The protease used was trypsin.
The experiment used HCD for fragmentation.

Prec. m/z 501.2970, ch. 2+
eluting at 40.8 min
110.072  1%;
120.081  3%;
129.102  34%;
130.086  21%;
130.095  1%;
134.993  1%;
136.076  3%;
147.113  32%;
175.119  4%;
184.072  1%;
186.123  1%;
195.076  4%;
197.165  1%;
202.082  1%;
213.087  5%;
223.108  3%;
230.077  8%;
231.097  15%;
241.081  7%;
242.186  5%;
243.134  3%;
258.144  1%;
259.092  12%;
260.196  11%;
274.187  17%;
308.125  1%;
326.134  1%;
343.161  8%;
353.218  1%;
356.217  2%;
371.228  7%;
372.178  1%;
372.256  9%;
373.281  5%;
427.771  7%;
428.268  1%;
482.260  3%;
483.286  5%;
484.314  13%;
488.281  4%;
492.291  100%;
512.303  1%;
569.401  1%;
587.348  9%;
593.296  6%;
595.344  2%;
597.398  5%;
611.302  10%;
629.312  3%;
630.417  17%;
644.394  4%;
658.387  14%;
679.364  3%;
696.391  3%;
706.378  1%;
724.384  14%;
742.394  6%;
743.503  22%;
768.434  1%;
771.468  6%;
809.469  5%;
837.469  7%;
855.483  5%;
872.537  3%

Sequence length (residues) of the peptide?
The peptide is 8 residues long.

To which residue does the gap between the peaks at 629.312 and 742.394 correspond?
Gap: 113.082 | Match: leucine or isoleucine (L/I) | Residue mass: 113.084

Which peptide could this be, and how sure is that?
1. EELKELLK, probability 0.99

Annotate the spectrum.
y1-H2O = 129.102, y1-NH3 = 130.086, y1 = 147.113, a2 = 231.097, b2-H2O = 241.081, y2-H2O = 242.186, internal EL = 243.134, internal KE = 258.144, b2 = 259.092, y2 = 260.196, internal ELK-H2O = 353.218, internal ELL = 356.217, internal ELK = 371.228, b3 = 372.178, y6(2+) = 372.256, y3 = 373.281, y7-H2O(2+) = 427.771, y7-NH3(2+) = 428.268, b4-H2O = 482.260, y4-H2O = 484.314, precursor-H2O(2+) = 492.291, b5-H2O = 611.302, b5 = 629.312, y5 = 630.417, b6-H2O = 724.384, b6 = 742.394, y6 = 743.503, b7-H2O = 837.469, b7 = 855.483, y7 = 872.537